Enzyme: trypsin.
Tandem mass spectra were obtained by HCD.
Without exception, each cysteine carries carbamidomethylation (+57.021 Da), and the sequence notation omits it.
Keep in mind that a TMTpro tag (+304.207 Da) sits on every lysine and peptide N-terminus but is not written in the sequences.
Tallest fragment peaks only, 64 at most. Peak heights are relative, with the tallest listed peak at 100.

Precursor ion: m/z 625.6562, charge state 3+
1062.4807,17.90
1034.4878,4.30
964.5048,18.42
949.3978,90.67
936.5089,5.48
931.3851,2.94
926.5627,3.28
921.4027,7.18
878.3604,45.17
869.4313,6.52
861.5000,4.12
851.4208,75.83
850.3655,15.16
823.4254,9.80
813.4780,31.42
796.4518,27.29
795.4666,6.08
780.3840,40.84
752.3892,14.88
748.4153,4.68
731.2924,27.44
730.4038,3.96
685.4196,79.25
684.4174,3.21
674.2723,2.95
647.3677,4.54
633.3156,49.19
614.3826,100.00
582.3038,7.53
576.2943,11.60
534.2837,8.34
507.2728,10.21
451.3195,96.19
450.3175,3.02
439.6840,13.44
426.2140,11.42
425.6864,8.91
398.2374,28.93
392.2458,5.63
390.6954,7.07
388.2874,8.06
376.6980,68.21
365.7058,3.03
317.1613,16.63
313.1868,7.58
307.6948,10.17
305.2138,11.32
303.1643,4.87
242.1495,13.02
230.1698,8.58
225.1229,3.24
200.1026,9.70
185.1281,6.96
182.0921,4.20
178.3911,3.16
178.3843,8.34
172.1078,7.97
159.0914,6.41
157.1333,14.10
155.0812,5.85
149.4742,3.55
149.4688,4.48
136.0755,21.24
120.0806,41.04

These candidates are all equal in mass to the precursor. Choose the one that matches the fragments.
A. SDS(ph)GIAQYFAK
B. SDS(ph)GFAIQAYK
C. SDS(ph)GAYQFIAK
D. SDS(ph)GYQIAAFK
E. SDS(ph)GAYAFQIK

B = SDS(ph)GFAIQAYK. For the b and y ions, the match counts are 5 for A, 13 for B, 5 for C, 5 for D and 5 for E.

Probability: 99%
Labelled peaks:
- y1 +K, 451.3195
- y2 +Y, 614.3826
- y2(2+), 307.6948
- y3 +A, 685.4196
- y4 +Q, 813.4780
- y5 +I, 926.5627
- b1 +S, 392.2458
- b2 +D, 507.2728
- b3 +S(ph), 674.2723
- b4 +G, 731.2924
- b5 +F, 878.3604
- b6 +A, 949.3978
- b7 +I, 1062.4807
- y4-18, 795.4666
- y4-17, 796.4518
- b3-98, 576.2943
- b4-98, 633.3156
- b5-98, 780.3840
- b6-98, 851.4208
- b6-18, 931.3851
- b7-98, 964.5048
- a5, 850.3655
- a6, 921.4027
- a7, 1034.4878
- int AI-28, 157.1333
- int QA-28, 172.1078
- int AI, 185.1281
- int QA, 200.1026
- int IQ, 242.1495
- int AIQ, 313.1868
- immonium F, 120.0806
- immonium Y, 136.0755
- tag ion, 305.2138